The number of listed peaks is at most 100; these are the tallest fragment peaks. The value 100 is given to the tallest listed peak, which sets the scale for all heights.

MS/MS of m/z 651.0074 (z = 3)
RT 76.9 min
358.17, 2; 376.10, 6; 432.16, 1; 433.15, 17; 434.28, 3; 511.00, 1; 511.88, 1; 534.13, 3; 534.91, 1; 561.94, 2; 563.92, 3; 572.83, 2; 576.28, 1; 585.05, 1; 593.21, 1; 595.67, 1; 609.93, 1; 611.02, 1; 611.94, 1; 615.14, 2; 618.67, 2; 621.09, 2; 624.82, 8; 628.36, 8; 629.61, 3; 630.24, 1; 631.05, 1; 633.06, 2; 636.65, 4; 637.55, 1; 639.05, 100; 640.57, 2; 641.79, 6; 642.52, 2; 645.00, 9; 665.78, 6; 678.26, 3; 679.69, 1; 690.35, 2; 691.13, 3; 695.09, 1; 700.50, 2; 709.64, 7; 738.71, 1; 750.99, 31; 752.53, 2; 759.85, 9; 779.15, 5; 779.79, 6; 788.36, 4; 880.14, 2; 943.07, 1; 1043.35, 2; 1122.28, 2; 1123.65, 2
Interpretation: [+229.1629]-YLTDSAYTEGSTGK[+229.1629], 0.90
Mods: a TMT 6/10/11-plex tag on the N-terminus and a TMT 6/10/11-plex tag on K14; Molecular formula: C80[13C]8H137N17[15N]2O30; Share of listed intensity explained: 36%; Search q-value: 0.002; Taxon: Mus musculus; Precursor neutral mass: 1950.000 Da; Stretches of unproven order: Y1-D4, S5-Y7
Identified fragments: 376.10 [y1], 433.15 [y2], 434.28 [y2 13C], 534.13 [y3], 572.83 [b8²⁺], 615.14 [y10²⁺], 628.36 [b9-H2O²⁺], 645.00 [precursor-H2O³⁺], 665.78 [b10²⁺], 678.26 [y5], 750.99 [b12-H2O²⁺], 759.85 [b12²⁺], 788.36 [b13²⁺], 1043.35 [b7]

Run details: The study covers Homo sapiens and Mus musculus. Sample details: material: hippocampus; tmt channels: Ubqln2 knockout and wild type littermates mixed; method: TMT10-plex SPS-MS3, Orbitrap Fusion; fraction: 5. The proteins underwent trypsin digestion. Fragmentation technique: CID. Fragment m/z values are accurate only to about 0.5.